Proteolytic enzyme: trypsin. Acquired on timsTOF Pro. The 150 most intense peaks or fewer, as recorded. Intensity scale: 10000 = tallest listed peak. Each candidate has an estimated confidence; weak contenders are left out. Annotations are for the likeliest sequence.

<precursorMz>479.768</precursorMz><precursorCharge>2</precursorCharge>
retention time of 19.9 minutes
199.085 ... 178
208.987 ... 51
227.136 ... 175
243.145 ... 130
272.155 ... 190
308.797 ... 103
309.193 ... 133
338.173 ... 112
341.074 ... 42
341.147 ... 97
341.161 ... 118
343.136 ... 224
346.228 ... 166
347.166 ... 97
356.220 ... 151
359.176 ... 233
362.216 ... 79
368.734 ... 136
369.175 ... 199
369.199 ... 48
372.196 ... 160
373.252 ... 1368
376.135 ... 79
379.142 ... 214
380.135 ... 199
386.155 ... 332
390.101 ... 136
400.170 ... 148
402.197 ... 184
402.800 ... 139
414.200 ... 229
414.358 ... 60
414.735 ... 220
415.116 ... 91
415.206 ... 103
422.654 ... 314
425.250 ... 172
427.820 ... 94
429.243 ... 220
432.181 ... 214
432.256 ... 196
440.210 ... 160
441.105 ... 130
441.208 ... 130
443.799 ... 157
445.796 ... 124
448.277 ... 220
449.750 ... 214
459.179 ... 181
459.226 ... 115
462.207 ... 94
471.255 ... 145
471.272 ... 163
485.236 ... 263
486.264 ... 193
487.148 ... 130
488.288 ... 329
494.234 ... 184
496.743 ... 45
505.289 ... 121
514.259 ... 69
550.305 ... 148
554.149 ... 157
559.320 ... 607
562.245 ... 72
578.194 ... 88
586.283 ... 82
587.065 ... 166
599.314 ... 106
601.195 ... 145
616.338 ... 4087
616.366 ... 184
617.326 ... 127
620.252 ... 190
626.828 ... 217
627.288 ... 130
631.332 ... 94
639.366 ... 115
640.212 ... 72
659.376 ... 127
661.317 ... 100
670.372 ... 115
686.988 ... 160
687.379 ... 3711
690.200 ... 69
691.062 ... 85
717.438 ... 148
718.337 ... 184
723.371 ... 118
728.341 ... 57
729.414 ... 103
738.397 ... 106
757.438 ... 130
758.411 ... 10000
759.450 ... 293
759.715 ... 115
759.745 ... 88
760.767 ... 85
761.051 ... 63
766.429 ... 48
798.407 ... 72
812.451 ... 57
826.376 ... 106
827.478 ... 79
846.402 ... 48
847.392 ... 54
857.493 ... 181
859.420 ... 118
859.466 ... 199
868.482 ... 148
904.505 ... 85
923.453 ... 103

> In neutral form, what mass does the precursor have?
957.521 Da, where the mass equals 2 times (m/z − 1.00728).

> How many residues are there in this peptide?
Its length is 10 residues.

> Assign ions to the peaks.
758.411 (y8), 616.338 (y6), 687.379 (y7), 373.252 (y3), 559.320 (y5), 488.288 (y4), 429.243 (y9++), 272.155 (b3), 857.493 (y9), 471.255 (b6), 599.314 (y6-NH3), 586.283 (b7)

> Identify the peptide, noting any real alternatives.
TVAAGADVVR (prob. 0.99)

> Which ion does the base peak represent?
The ion observed at m/z 758.411 is y8. It represents the last 8 residues (AAGADVVR), charge 1+.

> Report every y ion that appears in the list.
y3, y4, y5, y6, y7, y8 and y9.

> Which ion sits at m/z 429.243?
m/z 429.243 represents y9++, namely the last 9 residues (VAAGADVVR), charge 2+.

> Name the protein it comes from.
Acetylornithine aminotransferase 1 (argD1, Q9AAL3), residues 352 to 361.